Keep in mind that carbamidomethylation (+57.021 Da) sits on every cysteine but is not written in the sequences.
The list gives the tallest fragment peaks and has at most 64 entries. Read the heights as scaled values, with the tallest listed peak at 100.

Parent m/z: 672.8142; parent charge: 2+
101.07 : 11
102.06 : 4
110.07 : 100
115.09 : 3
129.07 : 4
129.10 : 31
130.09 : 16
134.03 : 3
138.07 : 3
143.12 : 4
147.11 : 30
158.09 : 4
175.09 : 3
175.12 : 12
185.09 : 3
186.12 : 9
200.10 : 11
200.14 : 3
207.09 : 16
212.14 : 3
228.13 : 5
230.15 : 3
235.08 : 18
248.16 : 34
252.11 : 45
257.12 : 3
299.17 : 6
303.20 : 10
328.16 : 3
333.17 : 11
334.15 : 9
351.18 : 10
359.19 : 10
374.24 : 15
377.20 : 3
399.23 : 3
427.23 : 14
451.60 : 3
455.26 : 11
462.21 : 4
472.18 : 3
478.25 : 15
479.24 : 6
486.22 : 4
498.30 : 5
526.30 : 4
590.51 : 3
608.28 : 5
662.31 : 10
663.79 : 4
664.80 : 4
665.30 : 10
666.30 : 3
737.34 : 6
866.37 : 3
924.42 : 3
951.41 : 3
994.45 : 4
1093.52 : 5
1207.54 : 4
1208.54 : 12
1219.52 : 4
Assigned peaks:
  147.11 y1
  248.16 y2
  377.20 y3
  478.25 y4
  737.34 y6
  994.45 y8
  1093.52 y9
  252.11 b2
  351.18 b3
  479.24 b4
  608.28 b5
  665.30 b6
  129.10 y1-18
  130.09 y1-17
  230.15 y2-18
  359.19 y3-18
  662.31 y5-18
  235.08 b2-17
  333.17 b3-18
  334.15 b3-17
  462.21 b4-17
  200.14 int. VQ-28
  228.13 int. VQ
  101.07 Imm-Q
  102.06 Imm-E
  110.07 Imm-H
Peptide: HNVQEGW[Oxidation]TETK
Confidence in the match: 90%
Also possible: nothing close
Mods: oxidation on W7
Chemical formula: C57H85N17O21
Precursor error: +2.4 ppm
Matched intensity: 67%
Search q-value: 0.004
Neutral mass: 1343.614 Da
Order not fixed by the main ion series: H1-N2

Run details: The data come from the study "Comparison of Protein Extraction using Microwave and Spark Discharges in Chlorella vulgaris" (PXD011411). Sample: Chlorella vulgaris. The sample: material: whole cells; treatment: spark discharge; extract: pellet; time: directly processed. Enzyme: trypsin. Fragmentation: HCD; instrument: Q Exactive.